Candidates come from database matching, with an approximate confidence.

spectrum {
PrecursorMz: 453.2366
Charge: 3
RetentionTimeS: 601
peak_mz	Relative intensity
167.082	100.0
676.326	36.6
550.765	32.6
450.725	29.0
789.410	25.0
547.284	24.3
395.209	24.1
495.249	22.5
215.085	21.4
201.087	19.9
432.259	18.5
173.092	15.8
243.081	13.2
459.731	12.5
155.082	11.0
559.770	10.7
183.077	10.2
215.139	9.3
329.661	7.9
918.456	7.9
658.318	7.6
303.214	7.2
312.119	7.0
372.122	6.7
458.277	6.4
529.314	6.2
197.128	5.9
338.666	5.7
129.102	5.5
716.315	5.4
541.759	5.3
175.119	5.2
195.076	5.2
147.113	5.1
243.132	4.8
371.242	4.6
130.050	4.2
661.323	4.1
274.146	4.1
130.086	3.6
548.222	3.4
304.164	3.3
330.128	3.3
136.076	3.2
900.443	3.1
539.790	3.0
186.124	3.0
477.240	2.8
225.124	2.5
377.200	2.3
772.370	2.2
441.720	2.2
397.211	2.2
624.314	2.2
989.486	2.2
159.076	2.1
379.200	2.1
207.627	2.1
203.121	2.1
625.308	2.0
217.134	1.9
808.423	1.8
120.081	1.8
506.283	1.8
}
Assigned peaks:
- y1, 175.12
- y3(2+), 186.12
- y3, 371.24
- b8-18(2+), 441.72
- b8(2+), 450.73
- y4, 458.28
- y5, 529.31
- b6, 716.32
- b8, 900.44
Proposed sequence: KAEEEELASPVR (0.90)
Mods: none | Formula: C57H96N16O22 | Monoisotopic mass: 1356.6885 Da | Precursor mass error: -0.4 ppm | Explained intensity: 10% | Observed mass: 1356.688 Da | Order not fixed by the main ion series: K1-E6, P10-V11

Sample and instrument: Recorded for this sample: strain: H9c2. The sample was digested using trypsin. MS2 fragmentation method: HCD.